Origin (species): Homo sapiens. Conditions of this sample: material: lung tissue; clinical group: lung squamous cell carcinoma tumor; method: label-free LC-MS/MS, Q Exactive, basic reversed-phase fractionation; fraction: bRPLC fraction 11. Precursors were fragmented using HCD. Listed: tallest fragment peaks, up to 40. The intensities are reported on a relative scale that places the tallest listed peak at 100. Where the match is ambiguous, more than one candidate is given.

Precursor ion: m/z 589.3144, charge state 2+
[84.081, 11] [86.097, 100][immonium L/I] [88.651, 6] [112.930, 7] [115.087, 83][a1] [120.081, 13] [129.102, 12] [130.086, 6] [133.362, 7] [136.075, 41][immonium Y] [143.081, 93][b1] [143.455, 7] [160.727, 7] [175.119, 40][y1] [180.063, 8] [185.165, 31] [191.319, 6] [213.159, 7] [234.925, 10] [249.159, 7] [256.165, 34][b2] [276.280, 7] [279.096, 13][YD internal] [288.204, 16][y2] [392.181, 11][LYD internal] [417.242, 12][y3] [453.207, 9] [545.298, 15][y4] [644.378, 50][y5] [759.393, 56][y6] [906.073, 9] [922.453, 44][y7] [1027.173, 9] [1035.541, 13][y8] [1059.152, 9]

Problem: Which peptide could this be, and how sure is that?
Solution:
1. [Carbamyl]-VLYDVQELR (confidence 99%)

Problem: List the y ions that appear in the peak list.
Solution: y1, y2, y3, y4, y5, y6, y7 and y8.

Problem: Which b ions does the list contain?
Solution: b1 and b2.

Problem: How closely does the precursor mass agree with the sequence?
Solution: The m/z should be 589.3142 in theory, so the error is +0.3 ppm.